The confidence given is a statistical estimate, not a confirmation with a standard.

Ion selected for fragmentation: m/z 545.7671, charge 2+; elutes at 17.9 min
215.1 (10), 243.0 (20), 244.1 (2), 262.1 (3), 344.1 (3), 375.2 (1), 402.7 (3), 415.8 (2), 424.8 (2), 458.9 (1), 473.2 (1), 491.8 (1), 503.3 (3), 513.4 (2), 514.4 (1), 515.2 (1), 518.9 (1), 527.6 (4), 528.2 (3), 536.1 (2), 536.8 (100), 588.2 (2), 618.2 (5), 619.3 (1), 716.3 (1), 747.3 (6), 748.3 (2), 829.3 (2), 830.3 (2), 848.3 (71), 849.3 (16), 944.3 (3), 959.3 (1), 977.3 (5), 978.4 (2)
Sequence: IETEDQIDK
P(correct): 0.99
Alternative assignments: n/a
Elemental formula: C45H75N11O20
Explained intensity: 90%
Bonds covered: 8 of 8
Order not fixed by the main ion series: none
Labelled peaks:
215.1 a2
243.0 b2
262.1 y2
344.1 b3
375.2 y3
424.8 y7^2+
473.2 b4
503.3 y4
536.8 parent-18^2+
618.2 y5
619.3 y5 M+1
747.3 y6
748.3 y6 M+1
829.3 b7
848.3 y7
849.3 y7 M+1
944.3 b8
977.3 y8
978.4 y8 M+1

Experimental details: Mass spectrometer Orbitrap Fusion ETD, fragmentation CID. Expect fragment mass errors of up to 0.5 m/z. No biological sample was used; the peptides were synthesised.